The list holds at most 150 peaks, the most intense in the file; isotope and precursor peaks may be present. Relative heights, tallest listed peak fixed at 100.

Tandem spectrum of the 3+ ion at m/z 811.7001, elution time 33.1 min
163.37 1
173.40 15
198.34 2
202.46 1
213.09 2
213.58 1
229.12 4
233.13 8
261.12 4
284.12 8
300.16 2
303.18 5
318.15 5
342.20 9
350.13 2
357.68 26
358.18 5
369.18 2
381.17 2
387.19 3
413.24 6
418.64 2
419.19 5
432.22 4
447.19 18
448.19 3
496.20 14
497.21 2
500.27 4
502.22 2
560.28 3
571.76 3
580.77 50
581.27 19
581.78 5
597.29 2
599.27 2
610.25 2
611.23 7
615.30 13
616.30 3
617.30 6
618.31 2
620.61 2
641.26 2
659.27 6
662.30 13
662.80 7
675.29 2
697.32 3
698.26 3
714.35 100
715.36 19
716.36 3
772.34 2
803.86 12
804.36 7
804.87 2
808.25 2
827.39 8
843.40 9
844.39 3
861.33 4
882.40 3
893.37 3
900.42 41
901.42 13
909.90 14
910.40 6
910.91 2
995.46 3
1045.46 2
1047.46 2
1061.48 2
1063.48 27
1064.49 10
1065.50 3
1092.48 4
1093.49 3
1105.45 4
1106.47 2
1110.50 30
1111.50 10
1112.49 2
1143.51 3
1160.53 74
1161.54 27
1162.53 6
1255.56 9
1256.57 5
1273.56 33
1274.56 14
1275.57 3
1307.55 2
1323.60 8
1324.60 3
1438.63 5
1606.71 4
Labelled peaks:
303.18  y2
432.22  y3
560.28  y4
617.30  y5
714.35  y6
357.68  y6 2+
843.40  y7
900.42  y8
1063.48  y9
1160.53  y10
580.77  y10 2+
1323.60  y11
662.30  y11 2+
1438.63  y12
1606.71  y14
803.86  y14 2+
909.90  y16 2+
229.12  b2
342.20  b3
413.24  b4
500.27  b5
615.30  b6
827.39  b8
995.46  b10
1110.50  b11
1273.56  b12
1045.46  y9-H2O
1143.51  y10-NH3
597.29  b6-H2O
1092.48  b11-H2O
1255.56  b12-H2O
213.09  internal DP
233.13  internal YP-CO
261.12  internal YP
284.12  internal DPA
300.16  internal DIA
318.15  internal PYG
350.13  internal ADY
387.19  internal DIAS
447.19  internal PADY
496.20  internal PDPAD
659.27  internal PDPADY
358.18  y6 2+ isotope
448.19  internal PADY isotope
497.21  internal PDPAD isotope
581.27  y10 2+ isotope
581.78  y10 2+ 2nd isotope
616.30  b6 isotope
618.31  y5 isotope
662.80  y11 2+ isotope
715.36  y6 isotope
716.36  y6 2nd isotope
804.36  y14 2+ isotope
804.87  y14 2+ 2nd isotope
844.39  y7 isotope
901.42  y8 isotope
910.40  y16 2+ isotope
910.91  y16 2+ 2nd isotope
1064.49  y9 isotope
1065.50  y9 2nd isotope
1093.49  b11-H2O isotope
1111.50  b11 isotope
1161.54  y10 isotope
1162.53  y10 2nd isotope
1256.57  b12-H2O isotope
1274.56  b12 isotope
1275.57  b12 2nd isotope
1324.60  y11 isotope
Ranking:
* LDIASDPDPADYPYGEPGQEQR [very strong, 99%]
PTMs: none
Formula: C105H153N27O40
Monoisotopic mass: 2432.0768 Da
Explained intensity: 90%
Bonds covered: 17 of 21
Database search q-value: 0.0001
Taxon: Ferrimicrobium acidiphilum
Observed mass: 2432.078 Da
Residues whose order the peaks leave open: L1-D2, P7-D8, P9-A10, Q21-R22

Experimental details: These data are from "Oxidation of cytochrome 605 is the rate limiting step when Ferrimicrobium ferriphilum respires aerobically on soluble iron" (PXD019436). Organism: Ferrimicrobium acidiphilum DSM 19497. Recorded for this sample: run type: fraction series; strain: DSM 19497; material: cells; fraction: basic reverse phase fraction 04. Enzyme used for proteolysis: trypsin. Run on Orbitrap Fusion, fragmented with HCD.